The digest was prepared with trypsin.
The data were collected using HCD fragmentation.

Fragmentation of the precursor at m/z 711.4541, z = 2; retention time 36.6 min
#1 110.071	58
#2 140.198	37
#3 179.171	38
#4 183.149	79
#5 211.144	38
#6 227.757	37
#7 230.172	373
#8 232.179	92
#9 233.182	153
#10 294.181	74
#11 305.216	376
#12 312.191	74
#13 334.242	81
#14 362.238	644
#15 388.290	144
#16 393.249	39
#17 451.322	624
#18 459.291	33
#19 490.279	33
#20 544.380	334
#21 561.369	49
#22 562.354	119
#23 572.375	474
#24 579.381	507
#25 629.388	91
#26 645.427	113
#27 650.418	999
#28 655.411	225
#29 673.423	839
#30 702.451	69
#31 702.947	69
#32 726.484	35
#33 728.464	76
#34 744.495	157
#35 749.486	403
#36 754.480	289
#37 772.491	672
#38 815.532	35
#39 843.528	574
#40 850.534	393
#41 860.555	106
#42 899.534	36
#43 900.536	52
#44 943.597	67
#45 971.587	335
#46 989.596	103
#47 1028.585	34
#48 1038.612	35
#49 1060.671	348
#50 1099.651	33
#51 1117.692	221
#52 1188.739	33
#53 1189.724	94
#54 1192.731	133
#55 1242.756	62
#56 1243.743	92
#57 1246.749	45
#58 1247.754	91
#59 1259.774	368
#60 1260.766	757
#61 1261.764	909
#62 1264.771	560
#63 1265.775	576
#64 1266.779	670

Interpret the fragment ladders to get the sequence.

The precursor ion at m/z 711.4541 carries charge 2+, so its neutral mass is 1420.894 Da.

y series, read from the C-terminus, beginning at water plus a proton (19.018):
y1 451.322: +432.304 = K(+304.21)
y2 579.381: +128.059 = Q
y3 650.418: +71.037 = A
y4 749.486: +99.068 = V
y5 850.534: +101.048 = T
y7 1060.671: +210.137 = possibly L/I + P
How far from the last y ion to MH+? 361.23 = G with the terminal +304.21

Take a proton (1.007) as the start and read the b series from the N-terminus:
b1 362.238: +361.231 = G with the terminal +304.21
b2 459.291: +97.053 = P
b3 572.375: +113.084 = L/I
b4 673.423: +101.048 = T
b5 772.491: +99.068 = V
b6 843.528: +71.037 = A
b7 971.587: +128.059 = Q
From the last b ion to the whole peptide (MH+ - H2O): 432.30 = K(+304.21)

Peptide: (+304.21)-GPLTVAQK(+304.21) | calculated mass: 1420.890 Da. These steps cannot tell L from I.

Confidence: high, 99%
Identified fragments:
183.15  internal PL-CO
211.14  internal PL
294.18  internal PLT-H2O
305.22  whole tag
312.19  internal PLT
334.24  a1
362.24  b1
451.32  y1
459.29  b2
544.38  a3
561.37  y2-H2O
562.35  y2-NH3
572.38  b3
579.38  y2
645.43  a4
650.42  y3
655.41  b4-H2O
673.42  b4
702.45  prec-H2O^2
702.95  prec-NH3^2
744.50  a5
749.49  y4
754.48  b5-H2O
772.49  b5
815.53  a6
843.53  b6
850.53  y5
943.60  a7
971.59  b7
1060.67  y7